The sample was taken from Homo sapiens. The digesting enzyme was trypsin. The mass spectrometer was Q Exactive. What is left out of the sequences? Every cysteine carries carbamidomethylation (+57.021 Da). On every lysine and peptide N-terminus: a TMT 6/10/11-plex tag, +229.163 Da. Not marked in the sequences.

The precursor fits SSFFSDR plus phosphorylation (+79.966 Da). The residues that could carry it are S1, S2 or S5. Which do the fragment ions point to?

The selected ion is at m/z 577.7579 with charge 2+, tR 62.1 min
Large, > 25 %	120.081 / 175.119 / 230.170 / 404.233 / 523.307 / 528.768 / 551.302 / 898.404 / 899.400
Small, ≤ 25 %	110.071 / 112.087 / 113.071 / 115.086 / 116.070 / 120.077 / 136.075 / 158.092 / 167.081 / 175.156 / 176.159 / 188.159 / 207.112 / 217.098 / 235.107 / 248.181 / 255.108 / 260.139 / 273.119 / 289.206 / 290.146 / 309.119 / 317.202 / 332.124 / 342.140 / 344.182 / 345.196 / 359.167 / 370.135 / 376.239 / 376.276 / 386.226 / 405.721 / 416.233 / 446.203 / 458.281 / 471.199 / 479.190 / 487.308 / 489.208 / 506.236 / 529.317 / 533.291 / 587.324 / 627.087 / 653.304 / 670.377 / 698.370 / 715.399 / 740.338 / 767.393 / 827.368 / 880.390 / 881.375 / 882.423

Agreement with b2 at 404.233, b3 at 551.302 and b4 at 698.370 is found for S5 but not for S2. For b1 at 317.202, b2 at 404.233 and b3 at 551.302, S5 gives a match and placement on S1 gives none. With the modification at S5, the peptide reads SSFFS(ph)DR.

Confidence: near certain, 99%
Identified fragments:
  112.087 imm R-NH3
  120.081 imm F
  158.092 y1-NH3
  175.119 y1
  207.112 int(SF-CO)
  217.098 int(SF-H2O)
  230.170 intact tag
  235.107 int(SF)
  273.119 y2-NH3
  289.206 a1
  290.146 y2
  317.202 b1
  359.167 y3-H3PO4
  376.239 a2
  386.226 b2-H2O
  404.233 b2
  506.236 y4-H3PO4
  523.307 a3
  528.768 parent-H3PO4++
  533.291 b3-H2O
  551.302 b3
  653.304 y5-H3PO4
  670.377 a4
  698.370 b4
  740.338 y6-H3PO4
  767.393 b5-H3PO4
  882.423 b6-H3PO4